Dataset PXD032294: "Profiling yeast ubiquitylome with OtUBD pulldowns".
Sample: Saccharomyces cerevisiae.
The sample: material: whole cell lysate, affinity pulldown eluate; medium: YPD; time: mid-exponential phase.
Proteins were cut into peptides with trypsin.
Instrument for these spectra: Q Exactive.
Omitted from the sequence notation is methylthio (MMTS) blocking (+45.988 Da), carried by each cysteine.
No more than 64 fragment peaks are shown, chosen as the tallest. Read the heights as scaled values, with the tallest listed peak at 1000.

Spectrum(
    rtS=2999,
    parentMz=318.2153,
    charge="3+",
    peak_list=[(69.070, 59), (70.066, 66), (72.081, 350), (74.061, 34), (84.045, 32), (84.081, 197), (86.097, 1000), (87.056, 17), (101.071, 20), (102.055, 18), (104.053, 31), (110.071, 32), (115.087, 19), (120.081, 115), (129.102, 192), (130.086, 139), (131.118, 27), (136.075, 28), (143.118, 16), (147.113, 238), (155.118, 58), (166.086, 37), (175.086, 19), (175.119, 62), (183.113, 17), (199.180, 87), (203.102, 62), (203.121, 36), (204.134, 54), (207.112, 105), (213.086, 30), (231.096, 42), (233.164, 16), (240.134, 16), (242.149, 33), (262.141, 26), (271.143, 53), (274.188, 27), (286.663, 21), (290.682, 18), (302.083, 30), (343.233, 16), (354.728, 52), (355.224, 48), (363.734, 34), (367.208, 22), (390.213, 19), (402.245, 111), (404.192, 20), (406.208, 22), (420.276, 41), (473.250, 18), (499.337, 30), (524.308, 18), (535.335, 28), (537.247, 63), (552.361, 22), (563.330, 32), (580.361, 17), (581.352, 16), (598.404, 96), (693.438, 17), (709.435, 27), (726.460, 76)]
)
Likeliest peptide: IIQVRPVK
Chance of being right: 0.99
Other possibilities: -
Elemental formula: C44H81N13O10
Theoretical neutral mass: 951.6229 Da
Precursor mass error: +1.2 ppm
Explained intensity: 64%
Protein's organism: Saccharomyces cerevisiae
Observed mass: 951.624 Da
Stretches of unproven order: P6-V7
Marked peaks:
* 147.113 = y1+
* 74.061 = y1++
* 343.233 = y3+
* 499.337 = y4+
* 598.404 = y5+
* 726.460 = y6+
* 363.734 = y6++
* 420.276 = y7++
* 129.102 = y1-H2O+
* 130.086 = y1-NH3+
* 709.435 = y6-NH3+
* 355.224 = y6-NH3++
* 199.180 = a2+
* 242.149 = internal IQ
* 70.066 = P immonium
* 72.081 = V immonium
* 84.045 = Q-NH3 immonium
* 84.081 = K-NH3 immonium
* 86.097 = L/I immonium
* 101.071 = Q immonium